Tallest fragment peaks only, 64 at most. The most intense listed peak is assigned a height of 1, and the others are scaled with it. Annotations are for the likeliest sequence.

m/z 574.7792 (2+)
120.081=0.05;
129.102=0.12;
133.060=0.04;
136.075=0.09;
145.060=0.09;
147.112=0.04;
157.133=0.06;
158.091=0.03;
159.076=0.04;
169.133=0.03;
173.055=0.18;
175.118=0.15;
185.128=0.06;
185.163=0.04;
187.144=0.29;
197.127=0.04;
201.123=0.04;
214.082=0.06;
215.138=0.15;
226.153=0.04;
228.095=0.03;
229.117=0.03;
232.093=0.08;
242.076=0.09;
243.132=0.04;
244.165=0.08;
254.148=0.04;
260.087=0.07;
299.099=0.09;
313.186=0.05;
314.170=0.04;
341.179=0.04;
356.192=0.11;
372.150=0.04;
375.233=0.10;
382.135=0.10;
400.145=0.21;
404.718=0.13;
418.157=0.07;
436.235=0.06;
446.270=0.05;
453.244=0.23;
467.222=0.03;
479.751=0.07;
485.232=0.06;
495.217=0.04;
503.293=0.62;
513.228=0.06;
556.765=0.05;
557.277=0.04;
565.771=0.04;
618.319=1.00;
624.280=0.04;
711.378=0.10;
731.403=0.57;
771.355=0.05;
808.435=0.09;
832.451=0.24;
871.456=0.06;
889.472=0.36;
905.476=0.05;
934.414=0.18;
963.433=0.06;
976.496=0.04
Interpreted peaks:
175.12: y1 +R
375.23: y3 +SL
446.27: y4 +A
503.29: y5 +G
618.32: y6 +D
731.40: y7 +I
832.45: y8 +T
889.47: y9 +G
976.50: y10 +S
173.06: b2 +DG
260.09: b3 +S
418.16: b5 +GT
158.09: y1-NH3
871.46: y9-H2O
436.24: y9-H2O²⁺
479.75: y10-H2O²⁺
242.08: b3-H2O
299.10: b4-H2O
400.15: b5-H2O
513.23: b6-H2O
145.06: a2
232.09: a3
565.77: p-H2O²⁺
159.08: int GT
187.14: int TI-CO
197.13: int TI-H2O
201.12: int SL
215.14: int TI
229.12: int ID
Likeliest peptide: DGSGTIDGASLR (high)
Precursor error: -2.7 ppm; Explained intensity: 68%; Bond coverage: 9 of 11; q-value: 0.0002; Precursor neutral mass: 1147.544 Da

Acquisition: Digestion was done with trypsin. These are HCD spectra.